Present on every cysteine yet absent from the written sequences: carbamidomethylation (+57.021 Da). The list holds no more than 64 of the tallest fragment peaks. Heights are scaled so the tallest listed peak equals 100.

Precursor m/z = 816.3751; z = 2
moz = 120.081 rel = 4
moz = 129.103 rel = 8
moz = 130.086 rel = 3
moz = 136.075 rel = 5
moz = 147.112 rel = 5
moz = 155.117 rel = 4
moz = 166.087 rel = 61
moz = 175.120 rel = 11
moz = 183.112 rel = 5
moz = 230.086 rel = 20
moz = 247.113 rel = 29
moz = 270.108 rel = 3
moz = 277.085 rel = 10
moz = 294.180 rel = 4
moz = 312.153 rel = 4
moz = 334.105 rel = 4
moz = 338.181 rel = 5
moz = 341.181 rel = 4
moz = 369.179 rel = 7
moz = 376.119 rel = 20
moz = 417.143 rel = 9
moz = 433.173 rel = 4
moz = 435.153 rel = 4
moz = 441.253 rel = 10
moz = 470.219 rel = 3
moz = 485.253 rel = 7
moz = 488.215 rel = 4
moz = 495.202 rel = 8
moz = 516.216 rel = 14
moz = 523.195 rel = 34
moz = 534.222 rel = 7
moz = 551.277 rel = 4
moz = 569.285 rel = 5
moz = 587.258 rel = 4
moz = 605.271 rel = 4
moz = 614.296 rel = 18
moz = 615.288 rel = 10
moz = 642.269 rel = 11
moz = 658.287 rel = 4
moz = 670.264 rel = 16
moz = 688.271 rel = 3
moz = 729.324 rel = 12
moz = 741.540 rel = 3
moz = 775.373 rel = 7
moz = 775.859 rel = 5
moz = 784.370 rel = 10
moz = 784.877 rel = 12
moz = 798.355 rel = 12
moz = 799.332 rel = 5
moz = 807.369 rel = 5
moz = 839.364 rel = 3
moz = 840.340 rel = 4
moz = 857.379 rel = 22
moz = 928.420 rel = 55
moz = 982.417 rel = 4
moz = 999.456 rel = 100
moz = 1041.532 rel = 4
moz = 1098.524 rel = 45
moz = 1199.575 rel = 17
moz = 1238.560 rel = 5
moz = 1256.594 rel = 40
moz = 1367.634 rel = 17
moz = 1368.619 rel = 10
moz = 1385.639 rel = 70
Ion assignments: 175.120: y1, 338.181: y2, 485.253: y3, 614.296: y4, 729.324: y5, 857.379: y6, 928.420: y7, 999.456: y8, 1098.524: y9, 1199.575: y10, 1256.594: y11, 1385.639: y12, 247.113: b2, 433.173: b4, 534.222: b5, 775.373: b8, 839.364: y6-H2O, 1367.634: y12-H2O, 1368.619: y12-NH3, 183.112: b2-CH4SO, 369.179: b4-CH4SO, 516.216: b5-H2O, 615.288: b6-H2O, 807.369: p-H2O++, 277.085: internal-M(ox)E, 435.153: internal-M(ox)EGT, 120.081: F immonium, 136.075: Y immonium
Best hit: VM(ox)EGTVAAQDEFYR (prob. 0.99)
Modified residues: oxidation on M2
Calculated monoisotopic mass: 1630.7297 Da
Mass error: +3.6 ppm
Bond coverage: 12 of 13
Protein: Tyrosine-protein kinase CSK (CSK, P41240)
Residues: 172-185
Species: Homo sapiens

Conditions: The sample originates from Homo sapiens. Sample conditions: strain: HEK293T; material: cells; genotype: overexpression of Flag-tagged human RIPK1; treatment: anti-Flag pull-down of Flag-RIPK1; extract: anti-Flag immunoprecipitate, in-gel tryptic digest. The sample was digested using trypsin. Acquisition: HCD on Orbitrap Fusion.